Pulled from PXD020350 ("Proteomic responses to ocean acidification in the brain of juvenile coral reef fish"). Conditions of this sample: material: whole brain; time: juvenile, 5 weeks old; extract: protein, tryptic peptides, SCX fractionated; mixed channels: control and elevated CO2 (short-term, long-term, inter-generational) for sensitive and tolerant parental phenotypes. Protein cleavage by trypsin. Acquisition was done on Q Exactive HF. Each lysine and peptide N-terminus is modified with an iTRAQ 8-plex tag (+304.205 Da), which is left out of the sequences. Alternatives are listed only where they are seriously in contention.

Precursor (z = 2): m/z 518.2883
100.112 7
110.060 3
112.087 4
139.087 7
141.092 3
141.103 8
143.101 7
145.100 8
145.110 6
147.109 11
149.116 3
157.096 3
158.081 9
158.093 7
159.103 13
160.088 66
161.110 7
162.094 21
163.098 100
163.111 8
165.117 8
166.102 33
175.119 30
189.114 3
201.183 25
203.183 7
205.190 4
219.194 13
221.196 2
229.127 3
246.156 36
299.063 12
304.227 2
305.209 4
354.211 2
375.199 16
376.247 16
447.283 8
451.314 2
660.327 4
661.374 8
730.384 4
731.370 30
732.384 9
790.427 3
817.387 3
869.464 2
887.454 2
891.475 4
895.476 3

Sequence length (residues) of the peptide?
7 residues long.

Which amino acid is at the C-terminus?
Arginine [R].

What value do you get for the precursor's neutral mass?
1034.562 Da, the result of (m/z minus 1.00728) times 2.

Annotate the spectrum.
{"y1 +R": 175.119, "y2 +A": 246.156, "y3 +E": 375.199, "y6 +AVD": 660.327, "b1 +A": 376.247, "b2 +A": 447.283, "b4 +VD": 661.374, "b5 +E": 790.427, "y1-NH3": 158.093, "y2-NH3": 229.127, "Imm-R-NH3": 112.087, "intact tag": 305.209}

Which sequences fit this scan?
AAVDEAR - 98%

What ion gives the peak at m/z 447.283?
The ion at m/z 447.283 is b2, corresponding to the first 2 residues (AA), charge 1+.

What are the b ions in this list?
b1, b2, b4 and b5.